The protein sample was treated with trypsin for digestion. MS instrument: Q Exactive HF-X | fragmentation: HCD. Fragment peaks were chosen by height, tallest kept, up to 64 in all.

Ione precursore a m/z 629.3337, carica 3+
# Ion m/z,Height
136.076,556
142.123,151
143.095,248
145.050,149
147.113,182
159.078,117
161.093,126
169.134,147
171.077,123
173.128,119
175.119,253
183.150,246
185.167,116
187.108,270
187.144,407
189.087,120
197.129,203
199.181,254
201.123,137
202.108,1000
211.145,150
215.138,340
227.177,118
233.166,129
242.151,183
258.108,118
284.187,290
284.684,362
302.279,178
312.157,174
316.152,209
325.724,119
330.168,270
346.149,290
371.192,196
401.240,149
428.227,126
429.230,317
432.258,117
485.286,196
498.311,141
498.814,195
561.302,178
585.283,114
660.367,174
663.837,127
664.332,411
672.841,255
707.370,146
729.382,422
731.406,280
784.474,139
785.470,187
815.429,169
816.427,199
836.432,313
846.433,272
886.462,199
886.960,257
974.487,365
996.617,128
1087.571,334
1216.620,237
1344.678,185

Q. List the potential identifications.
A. LTDVIQELQDAVEKER (prob. 0.99)

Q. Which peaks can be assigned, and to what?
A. y12^2 729.382, y11-NH3^2 664.332, a2 187.144, y8 974.487, b2 215.138, y9 1087.571, b4 429.230, y14^2 836.432, y6 731.406, y7 846.433, b3 330.168, y15^2 886.960, y11^2 672.841, y1 175.119, y10 1216.620, internal TDV 316.152, b2-H2O 197.129, internal IQE 371.192, y11 1344.678, internal IQ 242.151, y4 561.302, b3-H2O 312.157, y5 660.367, a4 401.240, y11-H2O^2 663.837, internal QE 258.108, y3 432.258

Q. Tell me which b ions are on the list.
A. b2, b3 and b4.

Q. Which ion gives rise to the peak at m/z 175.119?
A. m/z 175.119 is due to y1, that is, the last residue (R), charge 1+.

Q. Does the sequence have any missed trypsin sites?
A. 1 left uncut: after K14.

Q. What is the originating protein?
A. Uncharacterized protein (Esi_0143_0016, D7FKB8), residues 39 to 54; it is shared, with other genes numbering 1.